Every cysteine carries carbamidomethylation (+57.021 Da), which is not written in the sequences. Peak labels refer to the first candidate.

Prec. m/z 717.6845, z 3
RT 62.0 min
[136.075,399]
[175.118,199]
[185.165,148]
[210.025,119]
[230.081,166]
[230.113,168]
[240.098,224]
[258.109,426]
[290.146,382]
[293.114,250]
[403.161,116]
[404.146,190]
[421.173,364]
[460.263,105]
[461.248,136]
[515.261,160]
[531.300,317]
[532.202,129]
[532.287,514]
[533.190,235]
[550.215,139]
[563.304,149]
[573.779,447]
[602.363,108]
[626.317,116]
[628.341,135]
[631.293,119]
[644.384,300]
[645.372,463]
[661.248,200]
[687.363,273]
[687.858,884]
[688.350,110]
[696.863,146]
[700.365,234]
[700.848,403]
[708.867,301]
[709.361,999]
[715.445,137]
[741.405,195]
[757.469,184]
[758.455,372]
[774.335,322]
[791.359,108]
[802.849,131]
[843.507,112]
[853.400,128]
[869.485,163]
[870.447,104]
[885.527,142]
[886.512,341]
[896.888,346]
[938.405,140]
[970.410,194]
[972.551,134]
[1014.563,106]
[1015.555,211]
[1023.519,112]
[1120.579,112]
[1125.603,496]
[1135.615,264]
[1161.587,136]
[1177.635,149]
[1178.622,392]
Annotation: 626.317 (y5) | 870.447 (b8) | 136.075 (immonium Y)
Best candidate: AQAVHYVTPTDDNLYQTSK, probability 60% or anything else, probability 40%
Observed mass: 2150.032 Da

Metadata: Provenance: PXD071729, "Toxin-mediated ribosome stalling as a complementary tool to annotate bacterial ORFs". Species: Mycobacterium tuberculosis H37Rv. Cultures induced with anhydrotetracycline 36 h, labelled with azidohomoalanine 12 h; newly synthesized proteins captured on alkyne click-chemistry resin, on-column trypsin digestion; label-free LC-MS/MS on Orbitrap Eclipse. The sample was digested using trypsin. Mass spectrometer: Orbitrap Eclipse.